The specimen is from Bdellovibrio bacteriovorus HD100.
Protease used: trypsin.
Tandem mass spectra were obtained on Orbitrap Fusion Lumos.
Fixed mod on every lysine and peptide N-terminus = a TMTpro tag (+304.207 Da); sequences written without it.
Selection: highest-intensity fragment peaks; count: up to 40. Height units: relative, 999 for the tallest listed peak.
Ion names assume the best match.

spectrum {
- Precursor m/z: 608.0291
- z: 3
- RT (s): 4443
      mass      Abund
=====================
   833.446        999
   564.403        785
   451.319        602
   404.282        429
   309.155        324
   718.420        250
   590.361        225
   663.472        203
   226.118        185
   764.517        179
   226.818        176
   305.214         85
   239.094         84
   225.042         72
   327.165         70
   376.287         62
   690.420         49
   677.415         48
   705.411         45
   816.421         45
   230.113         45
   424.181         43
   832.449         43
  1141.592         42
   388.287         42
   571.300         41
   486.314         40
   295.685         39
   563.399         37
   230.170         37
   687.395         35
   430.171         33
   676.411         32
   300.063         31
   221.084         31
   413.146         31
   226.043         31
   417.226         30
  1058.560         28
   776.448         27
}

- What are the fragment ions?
  b4 = 833.446; y2 = 564.403; y1 = 451.319; b1 = 404.282; int. PQT-H2O = 309.155; b3 = 718.420; b2 = 590.361; y3 = 663.472; int. PQ = 226.118; y4 = 764.517; whole tag = 305.214; int. PQT = 327.165; a1 = 376.287; a3 = 690.420; b4-NH3 = 816.421; int. QT = 230.113; b7-H2O = 1141.592; y6-H2O++ = 486.314; int. WQD = 430.171; b6 = 1058.560

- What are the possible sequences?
  VWQDPQTVLK, confident, 99%

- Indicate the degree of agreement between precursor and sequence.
  Theoretical m/z = 608.0288, thus error = +0.5 ppm.

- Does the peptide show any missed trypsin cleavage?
  Zero missed sites.